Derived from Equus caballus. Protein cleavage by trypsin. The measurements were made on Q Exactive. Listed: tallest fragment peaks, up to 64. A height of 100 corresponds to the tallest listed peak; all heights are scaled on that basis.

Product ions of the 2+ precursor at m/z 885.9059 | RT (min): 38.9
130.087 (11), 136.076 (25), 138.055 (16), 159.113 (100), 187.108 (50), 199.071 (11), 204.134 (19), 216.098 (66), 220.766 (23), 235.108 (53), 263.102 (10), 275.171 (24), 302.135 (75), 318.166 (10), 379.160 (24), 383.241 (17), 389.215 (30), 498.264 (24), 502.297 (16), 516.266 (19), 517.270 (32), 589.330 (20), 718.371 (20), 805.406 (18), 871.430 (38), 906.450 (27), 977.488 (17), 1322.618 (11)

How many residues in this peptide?
17 residues long.

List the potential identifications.
SVDFTDEATSESLNAGK (firm)

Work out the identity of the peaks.
y2 at 204.134, y3 at 275.171, y4 at 389.215, y5 at 502.297, y6 at 589.330, y7 at 718.371, y8 at 805.406, y9 at 906.450, y10 at 977.488, y13 at 1322.618, b2 at 187.108, b3 at 302.135, y1-NH3 at 130.087, a2 at 159.113, int. DF-CO at 235.108, int. DF at 263.102